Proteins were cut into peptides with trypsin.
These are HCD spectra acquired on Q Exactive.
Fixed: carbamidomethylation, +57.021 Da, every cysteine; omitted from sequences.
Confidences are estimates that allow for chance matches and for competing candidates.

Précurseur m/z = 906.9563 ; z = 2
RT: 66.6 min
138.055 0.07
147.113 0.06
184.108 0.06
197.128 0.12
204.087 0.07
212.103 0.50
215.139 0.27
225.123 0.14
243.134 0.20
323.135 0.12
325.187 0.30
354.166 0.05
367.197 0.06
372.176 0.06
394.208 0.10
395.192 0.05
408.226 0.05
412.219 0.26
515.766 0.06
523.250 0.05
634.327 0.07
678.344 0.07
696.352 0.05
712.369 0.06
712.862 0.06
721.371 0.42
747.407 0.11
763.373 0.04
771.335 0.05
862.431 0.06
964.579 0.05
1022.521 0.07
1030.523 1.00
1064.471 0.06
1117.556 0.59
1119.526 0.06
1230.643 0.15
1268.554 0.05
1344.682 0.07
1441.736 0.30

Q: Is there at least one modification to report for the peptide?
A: Nope.

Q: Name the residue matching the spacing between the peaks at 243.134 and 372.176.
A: The peaks are 129.042 apart, matching glutamate (E) with residue mass 129.043.

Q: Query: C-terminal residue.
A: K, that is, lysine.

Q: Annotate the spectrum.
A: 147.113 -> y1, 634.327 -> y5, 747.407 -> y6, 862.431 -> y7, 1030.523 -> y9, 515.766 -> y9(2+), 1117.556 -> y10, 1230.643 -> y11, 1344.682 -> y12, 1441.736 -> y13, 721.371 -> y13(2+), 243.134 -> b2, 372.176 -> b3, 696.352 -> b6, 712.369 -> y13-H2O(2+), 712.862 -> y13-NH3(2+), 225.123 -> b2-H2O, 354.166 -> b3-H2O, 678.344 -> b6-H2O, 215.139 -> a2, 184.108 -> internal PN-CO, 212.103 -> internal PN, 325.187 -> internal PNL, 412.219 -> internal PNLS

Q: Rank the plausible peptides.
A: ELEPNLSPADLNEMIK
Match probability: 0.99
Alternative assignments: none

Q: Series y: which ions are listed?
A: y1, y5, y6, y7, y9, y10, y11, y12 and y13.

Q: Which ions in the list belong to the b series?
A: b2, b3 and b6.

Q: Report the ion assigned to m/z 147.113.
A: What appears at m/z 147.113 is y1, namely the last residue (K), charge 1+.

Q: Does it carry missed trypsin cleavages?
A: There are none.